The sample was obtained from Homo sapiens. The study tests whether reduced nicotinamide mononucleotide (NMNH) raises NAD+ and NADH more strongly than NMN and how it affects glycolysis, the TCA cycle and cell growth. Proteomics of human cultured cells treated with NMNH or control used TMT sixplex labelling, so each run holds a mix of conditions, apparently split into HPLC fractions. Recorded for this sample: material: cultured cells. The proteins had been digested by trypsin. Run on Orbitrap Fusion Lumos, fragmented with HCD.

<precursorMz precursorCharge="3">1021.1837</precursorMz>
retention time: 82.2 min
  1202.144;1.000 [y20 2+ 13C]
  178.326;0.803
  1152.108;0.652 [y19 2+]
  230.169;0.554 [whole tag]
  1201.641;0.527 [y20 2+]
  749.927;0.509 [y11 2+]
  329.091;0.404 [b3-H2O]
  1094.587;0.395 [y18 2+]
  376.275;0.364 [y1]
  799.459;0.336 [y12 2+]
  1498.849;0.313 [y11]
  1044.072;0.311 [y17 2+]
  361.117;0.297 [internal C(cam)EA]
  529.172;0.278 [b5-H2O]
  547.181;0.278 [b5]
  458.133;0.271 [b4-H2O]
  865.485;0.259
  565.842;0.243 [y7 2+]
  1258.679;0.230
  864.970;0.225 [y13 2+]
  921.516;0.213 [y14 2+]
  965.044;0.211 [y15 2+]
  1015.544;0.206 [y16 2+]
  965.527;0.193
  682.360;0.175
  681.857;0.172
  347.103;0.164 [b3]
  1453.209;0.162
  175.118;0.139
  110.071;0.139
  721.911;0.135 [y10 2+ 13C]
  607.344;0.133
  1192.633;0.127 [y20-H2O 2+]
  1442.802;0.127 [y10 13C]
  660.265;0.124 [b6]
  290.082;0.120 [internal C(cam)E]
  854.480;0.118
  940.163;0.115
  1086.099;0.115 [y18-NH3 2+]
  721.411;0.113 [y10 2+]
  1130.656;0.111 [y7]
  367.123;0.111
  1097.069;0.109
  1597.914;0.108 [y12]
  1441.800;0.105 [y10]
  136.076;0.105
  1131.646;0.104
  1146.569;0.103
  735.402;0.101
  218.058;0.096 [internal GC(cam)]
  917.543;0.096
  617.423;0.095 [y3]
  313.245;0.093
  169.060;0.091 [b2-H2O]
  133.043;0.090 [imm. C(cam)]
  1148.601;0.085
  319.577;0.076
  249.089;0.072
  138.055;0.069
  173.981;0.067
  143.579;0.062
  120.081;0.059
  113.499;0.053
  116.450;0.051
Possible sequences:
- EGC(cam)EAIVDTGTSLMVGPVDEVRELQK(tmt) [99%]
PTMs: carbamidomethylation on C3 and a TMT 6/10/11-plex tag on K26
Calculated monoisotopic mass: 3060.5310 Da
Error: -0.6 ppm
Matched intensity: 70%
Source protein: Cathepsin D (CTSD, P07339)